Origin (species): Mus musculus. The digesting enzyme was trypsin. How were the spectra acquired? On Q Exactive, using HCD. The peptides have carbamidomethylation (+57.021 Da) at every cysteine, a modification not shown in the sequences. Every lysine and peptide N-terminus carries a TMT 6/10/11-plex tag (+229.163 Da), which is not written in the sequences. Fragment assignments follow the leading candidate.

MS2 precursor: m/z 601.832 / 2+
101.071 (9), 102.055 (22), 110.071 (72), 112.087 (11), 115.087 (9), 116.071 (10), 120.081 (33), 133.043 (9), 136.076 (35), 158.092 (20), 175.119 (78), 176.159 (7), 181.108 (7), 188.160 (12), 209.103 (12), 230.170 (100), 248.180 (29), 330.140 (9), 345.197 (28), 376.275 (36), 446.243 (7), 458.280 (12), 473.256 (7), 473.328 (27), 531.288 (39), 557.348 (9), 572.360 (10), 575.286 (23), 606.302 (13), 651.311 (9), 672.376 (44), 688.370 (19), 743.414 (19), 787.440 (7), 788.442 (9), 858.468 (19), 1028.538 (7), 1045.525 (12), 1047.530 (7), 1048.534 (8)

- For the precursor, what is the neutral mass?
  1201.649 Da, which is the difference m/z − 1.00728 multiplied by 2.

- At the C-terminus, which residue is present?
  The residue is arginine (R).

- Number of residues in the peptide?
  It contains 9 residues.

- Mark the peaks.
  112.09 immonium R-17, 158.09 y1-17, 175.12 y1, 230.17 whole tag, 330.14 y3-17, 345.20 b1, 458.28 b2, 531.29 y5, 557.35 b3, 672.38 b4, 743.41 b5, 858.47 y8, 1028.54 b8

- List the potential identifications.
  #1 DIVDALGDR (almost certain, 99%)
Apparently also in the isolation window: SEELVAEAHALCSR [z=3] - 446.24 b2, 575.29 b3, 606.30 y5, 688.37 b4, 787.44 b5